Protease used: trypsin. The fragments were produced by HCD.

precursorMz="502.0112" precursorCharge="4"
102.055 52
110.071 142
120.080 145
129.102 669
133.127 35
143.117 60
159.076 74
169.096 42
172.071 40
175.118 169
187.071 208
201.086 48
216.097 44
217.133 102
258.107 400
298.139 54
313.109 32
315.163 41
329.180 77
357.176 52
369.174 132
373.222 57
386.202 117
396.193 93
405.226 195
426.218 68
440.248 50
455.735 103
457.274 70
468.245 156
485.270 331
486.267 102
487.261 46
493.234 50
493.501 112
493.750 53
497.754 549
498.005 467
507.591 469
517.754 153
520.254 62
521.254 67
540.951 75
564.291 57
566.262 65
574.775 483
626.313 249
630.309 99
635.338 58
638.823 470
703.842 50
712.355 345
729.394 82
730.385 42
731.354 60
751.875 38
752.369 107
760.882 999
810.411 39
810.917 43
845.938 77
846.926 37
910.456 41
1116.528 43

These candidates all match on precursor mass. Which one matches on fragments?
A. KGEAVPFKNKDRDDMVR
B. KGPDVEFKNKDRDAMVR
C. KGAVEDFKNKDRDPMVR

KGEAVPFKNKDRDDMVR, choice A. Matching the b and y ions to the spectrum gives 21 for A, 4 for B and 8 for C.

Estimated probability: 99%
Explained peaks:
y1 +R	175.118
y3 +MV	405.226
y4 +D	520.254
y6^2 +RD	396.193
y8^2 +KD	517.754
y9^2 +N	574.775
y10^2 +K	638.823
y10^3	426.218
y11^2 +F	712.355
y12^2 +P	760.882
y12^3	507.591
y13^2 +V	810.411
y14^2 +A	845.938
y14^3	564.291
y15^2 +E	910.456
y15^4	455.735
y16^3 +G	626.313
b3 +KGE	315.163
b4 +A	386.202
b5 +V	485.270
b7 +PF	729.394
b9^2 +KN	486.267
y9-NH3^2	566.262
y10-NH3^2	630.309
y11-NH3^2	703.842
y12-H2O^2	751.875
y12-NH3^2	752.369
b2-NH3	169.096
b3-NH3	298.139
b4-NH3	369.174
b5-NH3	468.245
a5	457.274
prec-NH3^4	497.754
internal GE-CO	159.076
internal GE	187.071
internal EA	201.086
internal GEA	258.107
internal GEAV	357.176
internal PFK	373.222
internal PFKN	487.261
internal PFKNKD	730.385
imm(E)	102.055
imm(F)	120.080
prec-NH3^4 M+1	498.005
y13^2 M+1	810.917